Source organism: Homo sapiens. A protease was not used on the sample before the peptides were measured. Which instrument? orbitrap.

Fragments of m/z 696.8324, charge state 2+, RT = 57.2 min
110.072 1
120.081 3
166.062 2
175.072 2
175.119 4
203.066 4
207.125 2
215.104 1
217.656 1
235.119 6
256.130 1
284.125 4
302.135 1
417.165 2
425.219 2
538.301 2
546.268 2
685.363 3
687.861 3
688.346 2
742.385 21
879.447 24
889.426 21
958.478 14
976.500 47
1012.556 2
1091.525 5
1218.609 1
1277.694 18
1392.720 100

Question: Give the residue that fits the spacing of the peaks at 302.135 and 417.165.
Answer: Gap: 115.030 | Match: aspartate (D) | Residue mass: 115.027

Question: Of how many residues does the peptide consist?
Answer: The peptide is 12 residues long.

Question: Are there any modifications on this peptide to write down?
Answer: No modifications to list.

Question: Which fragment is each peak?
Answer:
* 175.119 = y1 +R
* 425.219 = y3 +SY
* 538.301 = y4 +I
* 685.363 = y5 +F
* 742.385 = y6 +G
* 879.447 = y7 +H
* 976.500 = y8 +P
* 1091.525 = y9 +D
* 546.268 = y9^2
* 203.066 = b2 +DS
* 302.135 = b3 +V
* 417.165 = b4 +D
* 284.125 = b3-H2O
* 175.072 = a2
* 207.125 = PH-CO internal
* 215.104 = VD internal
* 235.119 = PH internal
* 110.072 = H immonium
* 120.081 = F immonium

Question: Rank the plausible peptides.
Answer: DSVDPHGFISYR
Match confidence: near certain
Alternative assignments: -

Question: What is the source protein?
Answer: Mitochondrial import inner membrane translocase subunit TIM50 (TIMM50, Q3ZCQ8), residues 206 to 217.

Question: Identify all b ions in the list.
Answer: b2, b3 and b4.

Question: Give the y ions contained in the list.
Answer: y1, y3, y4, y5, y6, y7, y8 and y9.